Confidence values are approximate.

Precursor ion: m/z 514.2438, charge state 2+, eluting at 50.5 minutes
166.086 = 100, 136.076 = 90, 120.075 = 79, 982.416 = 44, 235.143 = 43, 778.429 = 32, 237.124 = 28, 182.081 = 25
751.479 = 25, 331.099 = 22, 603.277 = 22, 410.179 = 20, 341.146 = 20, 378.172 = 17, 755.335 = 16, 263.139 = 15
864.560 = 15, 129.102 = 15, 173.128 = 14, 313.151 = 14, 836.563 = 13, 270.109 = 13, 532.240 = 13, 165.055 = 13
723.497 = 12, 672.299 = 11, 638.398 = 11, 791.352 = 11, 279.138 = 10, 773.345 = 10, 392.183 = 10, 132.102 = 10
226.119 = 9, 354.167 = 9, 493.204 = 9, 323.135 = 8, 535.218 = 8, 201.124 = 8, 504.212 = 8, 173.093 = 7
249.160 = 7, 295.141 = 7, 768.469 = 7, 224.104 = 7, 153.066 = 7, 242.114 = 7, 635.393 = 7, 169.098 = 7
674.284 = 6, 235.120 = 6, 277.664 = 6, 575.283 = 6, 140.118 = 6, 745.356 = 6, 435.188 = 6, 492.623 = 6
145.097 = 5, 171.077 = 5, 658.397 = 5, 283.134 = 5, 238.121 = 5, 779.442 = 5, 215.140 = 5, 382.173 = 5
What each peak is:
y1	166.086
y2	237.124
b2	263.139
b4	435.188
b5	532.240
b6	603.277
b8	791.352
y6-18	575.283
b7-18	672.299
b8-18	773.345
a2	235.143
internal GPA	226.119
internal DGP	270.109
internal GPAS	313.151
internal DGPA	341.146
immonium Y	136.076
Candidate sequences:
1) YVDGPASTAF - 99%
PTMs: none; Elemental formula: C47H66N10O16; Calculated mass: 1026.4658 Da; Precursor mass error: +7.0 ppm; Share of listed intensity explained: 41%; Backbone bonds with an ion: 6 of 9; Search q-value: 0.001; Order taken from the database: Y1-V2, D3-G4, S7-T8

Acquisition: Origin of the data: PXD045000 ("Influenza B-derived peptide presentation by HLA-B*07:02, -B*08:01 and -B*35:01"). Taxonomy: Homo sapiens. Enzyme field: none; sample not digested. Which instrument? Q Exactive.